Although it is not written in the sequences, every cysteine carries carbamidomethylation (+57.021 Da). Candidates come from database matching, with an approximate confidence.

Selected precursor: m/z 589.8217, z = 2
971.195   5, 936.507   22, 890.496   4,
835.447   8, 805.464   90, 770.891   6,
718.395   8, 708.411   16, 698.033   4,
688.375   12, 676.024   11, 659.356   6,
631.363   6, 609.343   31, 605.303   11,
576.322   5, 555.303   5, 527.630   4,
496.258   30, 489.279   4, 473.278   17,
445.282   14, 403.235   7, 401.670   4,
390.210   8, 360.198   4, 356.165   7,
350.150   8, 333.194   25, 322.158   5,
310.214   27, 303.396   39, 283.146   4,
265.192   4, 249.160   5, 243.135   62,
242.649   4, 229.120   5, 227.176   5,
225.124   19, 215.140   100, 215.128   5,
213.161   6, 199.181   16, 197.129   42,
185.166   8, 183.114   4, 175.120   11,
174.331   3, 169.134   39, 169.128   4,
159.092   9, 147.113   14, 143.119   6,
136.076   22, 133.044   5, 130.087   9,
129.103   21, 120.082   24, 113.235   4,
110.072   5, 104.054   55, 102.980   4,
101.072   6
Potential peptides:
* ELMPVLYWK	99%
PTMs: none
Molecular formula: C58H87N11O13S
Precursor mass error: +7.0 ppm
Share of listed intensity explained: 71%
Bonds covered: 7 of 8
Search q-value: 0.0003
Protein: Sulfide:quinone oxidoreductase, mitochondrial (Sqor, Q9VZF6)
Location: 423-431
Taxon: Drosophila melanogaster
Assignments: y1 at 147.113, y2 at 333.194, y3 at 496.258, y4 at 609.343, y5 at 708.411, y6 at 805.464, y6^2 at 403.235, y7 at 936.507, b2 at 243.135, y1-H2O at 129.103, y1-NH3 at 130.087, b2-H2O at 225.124, b3-H2O at 356.165, a2 at 215.140, int PV-CO at 169.134, int VL-CO at 185.166, int PV at 197.129, int VL at 213.161, int PVL at 310.214, int YW-CO at 322.158, int YW at 350.150, int PVLY at 473.278, int PVLYW at 659.356, Imm-M at 104.054, Imm-Y at 136.076, Imm-W at 159.092

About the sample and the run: Sampled organism(s): Drosophila melanogaster. Digestion protease: trypsin. Dissociation method: HCD.